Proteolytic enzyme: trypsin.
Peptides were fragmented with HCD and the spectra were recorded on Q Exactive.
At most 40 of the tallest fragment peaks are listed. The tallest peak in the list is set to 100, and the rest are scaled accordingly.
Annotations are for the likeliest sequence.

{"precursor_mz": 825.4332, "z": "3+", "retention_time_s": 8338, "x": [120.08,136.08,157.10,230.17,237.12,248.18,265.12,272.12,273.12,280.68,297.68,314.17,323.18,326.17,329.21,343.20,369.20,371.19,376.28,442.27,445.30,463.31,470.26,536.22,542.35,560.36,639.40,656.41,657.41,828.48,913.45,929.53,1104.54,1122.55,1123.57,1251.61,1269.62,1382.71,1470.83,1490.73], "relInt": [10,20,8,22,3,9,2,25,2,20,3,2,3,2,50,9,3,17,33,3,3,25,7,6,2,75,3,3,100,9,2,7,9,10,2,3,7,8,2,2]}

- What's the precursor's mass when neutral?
  2473.278 Da [(m/z − 1.00728) × 3].

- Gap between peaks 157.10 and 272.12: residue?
  Subtraction gives 115.02, which matches the residue mass of aspartate (D) (115.03).

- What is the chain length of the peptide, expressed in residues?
  22 residues in total.

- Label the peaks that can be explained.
  376.28 → y1 +K[TMT6plex]
463.31 → y2 +S
560.36 → y3 +P
280.68 → y3^2
657.41 → y4 +P
329.21 → y4^2
828.48 → y6 +GN
929.53 → y7 +T
157.10 → b2 +GV
272.12 → b3 +D
371.19 → b4 +V
470.26 → b5 +V
1122.55 → b12
1269.62 → b13 +F
1382.71 → b14 +L
445.30 → y2-H2O
542.35 → y3-H2O
639.40 → y4-H2O
1104.54 → b12-H2O
1251.61 → b13-H2O
343.20 → a4
442.27 → a5
237.12 → internal YT-CO
265.12 → internal YT
273.12 → internal TGN
314.17 → internal VDV
120.08 → immonium F
136.08 → immonium Y
230.17 → intact tag

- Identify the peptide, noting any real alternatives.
  GVDVVVGGHSNTFLYTGNPPSK[TMT6plex] 0.99

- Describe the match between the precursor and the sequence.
  Using the theoretical m/z of 825.4341, one obtains an error of -1.1 ppm.